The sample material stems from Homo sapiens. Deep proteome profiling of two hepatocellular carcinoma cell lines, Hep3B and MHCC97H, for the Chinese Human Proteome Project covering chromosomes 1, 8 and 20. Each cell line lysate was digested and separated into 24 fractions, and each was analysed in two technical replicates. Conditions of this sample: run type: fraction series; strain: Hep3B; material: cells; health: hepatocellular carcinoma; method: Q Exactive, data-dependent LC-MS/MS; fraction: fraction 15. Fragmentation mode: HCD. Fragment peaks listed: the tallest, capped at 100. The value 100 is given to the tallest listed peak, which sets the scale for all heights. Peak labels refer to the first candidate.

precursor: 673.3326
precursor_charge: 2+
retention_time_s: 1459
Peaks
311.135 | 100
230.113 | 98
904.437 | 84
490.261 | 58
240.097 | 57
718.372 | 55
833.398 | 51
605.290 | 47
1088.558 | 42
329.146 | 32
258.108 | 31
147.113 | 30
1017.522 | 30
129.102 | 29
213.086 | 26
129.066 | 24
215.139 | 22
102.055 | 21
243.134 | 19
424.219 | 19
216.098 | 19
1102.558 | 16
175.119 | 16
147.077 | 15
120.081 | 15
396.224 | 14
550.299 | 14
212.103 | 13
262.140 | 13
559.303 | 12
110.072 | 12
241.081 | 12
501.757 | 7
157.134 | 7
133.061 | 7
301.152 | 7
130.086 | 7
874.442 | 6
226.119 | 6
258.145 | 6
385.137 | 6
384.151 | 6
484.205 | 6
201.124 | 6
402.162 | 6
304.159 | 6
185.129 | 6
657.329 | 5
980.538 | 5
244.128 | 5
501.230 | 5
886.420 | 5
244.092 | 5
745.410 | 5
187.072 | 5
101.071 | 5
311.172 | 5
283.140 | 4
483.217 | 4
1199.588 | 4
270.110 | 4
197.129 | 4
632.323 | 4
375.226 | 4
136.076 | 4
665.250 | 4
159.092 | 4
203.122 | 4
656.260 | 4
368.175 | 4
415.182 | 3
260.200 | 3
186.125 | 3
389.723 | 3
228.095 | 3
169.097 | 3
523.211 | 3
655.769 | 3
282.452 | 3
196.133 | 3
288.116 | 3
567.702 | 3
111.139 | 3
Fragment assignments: y1 175.12, y2 304.16, y4 490.26, y5 605.29, y6 718.37, y7 833.40, y8 904.44, y9 1017.52, y10 1088.56, b2 258.11, b3 329.15, y8-H2O 886.42, y11-NH3 1199.59, b2-H2O 240.10, b2-NH3 241.08, b3-H2O 311.14, b4-H2O 424.22, a1 102.06, a2 230.11, a3 301.15, int(AL-CO) 157.13, int(AL) 185.13, int(AD) 187.07, int(ADLN[Deamidated]) 415.18, imm. Q 101.07
Peptide matches:
1. EQALADLN[Deamidated]SVER (high, 99%)
Chemical formula: C55H92N16O23 | Calculated mass: 1344.6521 Da | Precursor error: -1.1 ppm | Explained intensity: 62% | From protein: Transforming acidic coiled-coil-containing protein 1 (TACC1, O75410) | Protein's organism: Homo sapiens